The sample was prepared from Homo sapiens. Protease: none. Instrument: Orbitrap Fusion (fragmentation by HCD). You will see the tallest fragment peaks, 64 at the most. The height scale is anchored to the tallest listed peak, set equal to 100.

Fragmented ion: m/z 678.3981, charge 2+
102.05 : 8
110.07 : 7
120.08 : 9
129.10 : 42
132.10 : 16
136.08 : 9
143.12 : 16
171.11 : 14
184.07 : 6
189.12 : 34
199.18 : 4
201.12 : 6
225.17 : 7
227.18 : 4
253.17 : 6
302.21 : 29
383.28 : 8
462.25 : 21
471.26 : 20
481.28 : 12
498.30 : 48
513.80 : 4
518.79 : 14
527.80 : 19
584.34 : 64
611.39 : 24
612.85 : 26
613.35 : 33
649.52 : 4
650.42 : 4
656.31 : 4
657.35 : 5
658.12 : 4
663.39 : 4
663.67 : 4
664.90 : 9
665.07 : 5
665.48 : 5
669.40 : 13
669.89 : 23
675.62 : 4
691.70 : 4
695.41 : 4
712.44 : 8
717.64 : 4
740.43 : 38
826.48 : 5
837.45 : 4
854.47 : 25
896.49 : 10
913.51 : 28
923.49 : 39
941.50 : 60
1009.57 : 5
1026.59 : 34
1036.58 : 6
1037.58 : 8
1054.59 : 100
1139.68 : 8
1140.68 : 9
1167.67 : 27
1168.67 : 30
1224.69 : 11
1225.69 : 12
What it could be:
1. RLLDLENSLLGL: 99%
Mods: none | Calculated monoisotopic mass: 1354.7820 Da | Matched intensity: 80% | Source protein: PX domain-containing protein kinase-like protein (PXK, Q7Z7A4) | Protein positions: 302-313 | Organism: Homo sapiens | Observed mass: 1354.782 Da | Order not shown by the fragments: R1-L3
Fragment assignments:
102.05 : 8 "imm E"
110.07 : 7 "?"
120.08 : 9 "?"
129.10 : 42 "?"
132.10 : 16 "y1"
136.08 : 9 "?"
143.12 : 16 "?"
171.11 : 14 "y2-H2O"
184.07 : 6 "?"
189.12 : 34 "y2"
199.18 : 4 "int LL-CO"
201.12 : 6 "int SL"
225.17 : 7 "?"
227.18 : 4 "int LL"
253.17 : 6 "b2-NH3"
302.21 : 29 "y3"
383.28 : 8 "b3"
462.25 : 21 "b8-H2O++"
471.26 : 20 "b8++"
481.28 : 12 "b4-NH3"
498.30 : 48 "b4"
513.80 : 4 "?"
518.79 : 14 "b9-H2O++"
527.80 : 19 "b9++"
584.34 : 64 "b10++"
611.39 : 24 "b5"
612.85 : 26 "b11++"
613.35 : 33 "b11++ M+1"
649.52 : 4 "?"
650.42 : 4 "?"
656.31 : 4 "?"
657.35 : 5 "?"
658.12 : 4 "?"
663.39 : 4 "?"
663.67 : 4 "?"
664.90 : 9 "?"
665.07 : 5 "?"
665.48 : 5 "?"
669.40 : 13 "parent-H2O++"
669.89 : 23 "?"
675.62 : 4 "?"
691.70 : 4 "?"
695.41 : 4 "?"
712.44 : 8 "a6"
717.64 : 4 "?"
740.43 : 38 "b6"
826.48 : 5 "a7"
837.45 : 4 "b7-NH3"
854.47 : 25 "b7"
896.49 : 10 "?"
913.51 : 28 "a8"
923.49 : 39 "b8-H2O"
941.50 : 60 "b8"
1009.57 : 5 "?"
1026.59 : 34 "a9"
1036.58 : 6 "b9-H2O"
1037.58 : 8 "?"
1054.59 : 100 "b9"
1139.68 : 8 "a10"
1140.68 : 9 "a10 M+1"
1167.67 : 27 "b10"
1168.67 : 30 "b10 M+1"
1224.69 : 11 "b11"
1225.69 : 12 "b11 M+1"